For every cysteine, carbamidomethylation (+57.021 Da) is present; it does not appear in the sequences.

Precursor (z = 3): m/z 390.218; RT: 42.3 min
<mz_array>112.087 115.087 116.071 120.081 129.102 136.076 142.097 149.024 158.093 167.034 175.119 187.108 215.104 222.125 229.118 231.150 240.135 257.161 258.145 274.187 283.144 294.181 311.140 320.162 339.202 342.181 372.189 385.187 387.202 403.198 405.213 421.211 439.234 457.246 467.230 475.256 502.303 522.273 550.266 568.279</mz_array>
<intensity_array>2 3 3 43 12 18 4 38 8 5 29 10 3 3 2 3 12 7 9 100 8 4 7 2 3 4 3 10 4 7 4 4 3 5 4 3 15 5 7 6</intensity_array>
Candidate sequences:
1) EKYFVIDVR (firm, 99%)
Modifications: none
Formula: C55H85N13O15
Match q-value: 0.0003
Protein match: Rhodanese-like protein (TPE_1762, S6A497)
Protein positions: 17-25
Precursor neutral mass: 1167.632 Da
Order taken from the database: E1-K2, I6-D7
Peak assignments: y1+ (175.119), y2+ (274.187), y4+ (502.303), b2+ (258.145), b3+ (421.211), b4+ (568.279), y1-NH3+ (158.093), y2-NH3+ (257.161), y3-NH3+ (372.189), b2-H2O+ (240.135), b3-H2O+ (403.198), b4-H2O+ (550.266), b7-H2O++ (439.234), internal DV-CO (187.108), internal DV (215.104), internal ID (229.118), internal YF-CO (283.144), internal YF (311.140), internal FVID (475.256), imm R-NH3 (112.087), imm F (120.081), imm Y (136.076)

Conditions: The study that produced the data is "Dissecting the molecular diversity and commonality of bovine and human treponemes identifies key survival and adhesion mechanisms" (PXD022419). Conditions of this sample: organism: Treponema pedis; material: cell pellet. Digestion protease: trypsin. Measurements were performed with Q Exactive as the instrument.